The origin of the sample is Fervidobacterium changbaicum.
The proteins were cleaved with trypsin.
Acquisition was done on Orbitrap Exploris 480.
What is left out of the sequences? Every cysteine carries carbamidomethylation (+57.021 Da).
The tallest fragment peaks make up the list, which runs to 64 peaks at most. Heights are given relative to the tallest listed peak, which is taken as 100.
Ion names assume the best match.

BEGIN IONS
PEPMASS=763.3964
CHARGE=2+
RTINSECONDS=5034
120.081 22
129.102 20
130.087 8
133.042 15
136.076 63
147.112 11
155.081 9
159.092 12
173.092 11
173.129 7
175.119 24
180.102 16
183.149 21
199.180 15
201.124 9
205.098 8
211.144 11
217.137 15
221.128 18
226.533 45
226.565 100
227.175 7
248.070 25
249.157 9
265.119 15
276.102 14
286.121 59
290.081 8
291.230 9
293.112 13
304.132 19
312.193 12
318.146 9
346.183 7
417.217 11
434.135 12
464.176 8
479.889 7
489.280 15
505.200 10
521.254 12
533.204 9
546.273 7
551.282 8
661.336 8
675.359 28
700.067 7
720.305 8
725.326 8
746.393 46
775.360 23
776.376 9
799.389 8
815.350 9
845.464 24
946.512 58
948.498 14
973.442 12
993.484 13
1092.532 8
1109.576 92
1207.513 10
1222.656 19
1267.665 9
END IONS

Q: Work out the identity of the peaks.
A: imm Y at 136.076; b2-H2O at 155.081; imm W at 159.092; b2 at 173.092; internal TV-CO at 173.129; y1 at 175.119; internal TV at 201.124; internal YT at 265.119; b3-H2O at 286.121; b3 at 304.132; b4 at 417.217; y4 at 489.280; y5 at 675.359; y6 at 746.393; y7 at 845.464; y8 at 946.512; y9 at 1109.576; y10 at 1222.656

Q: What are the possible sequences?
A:
1. ATMIYTVAWSINR 99%